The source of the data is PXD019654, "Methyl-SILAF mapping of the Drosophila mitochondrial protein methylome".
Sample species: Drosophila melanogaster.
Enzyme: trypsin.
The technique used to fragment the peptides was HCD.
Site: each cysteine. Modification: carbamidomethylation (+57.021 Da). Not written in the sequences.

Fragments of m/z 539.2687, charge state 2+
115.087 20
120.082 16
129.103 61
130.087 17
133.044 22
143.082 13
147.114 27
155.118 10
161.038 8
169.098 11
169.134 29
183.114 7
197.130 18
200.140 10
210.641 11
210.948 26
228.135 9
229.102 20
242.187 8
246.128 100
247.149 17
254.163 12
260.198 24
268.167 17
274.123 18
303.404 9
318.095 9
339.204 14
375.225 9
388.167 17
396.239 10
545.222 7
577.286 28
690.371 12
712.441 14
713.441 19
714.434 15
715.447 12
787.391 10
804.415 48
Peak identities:
- y1, 147.114
- y2, 260.198
- y3, 375.225
- y5, 577.286
- y6, 690.371
- y7, 804.415
- b2, 274.123
- b3, 388.167
- y1-H2O, 129.103
- y1-NH3, 130.087
- y2-H2O, 242.187
- y7-NH3, 787.391
- a1, 133.044
- a2, 246.128
- int LN-CO, 200.140
- int LN, 228.135
- int SDD, 318.095
Interpretation: CLNISDDLK (99%)
Backbone bonds with an ion: 6 of 8 | Organism: Drosophila melanogaster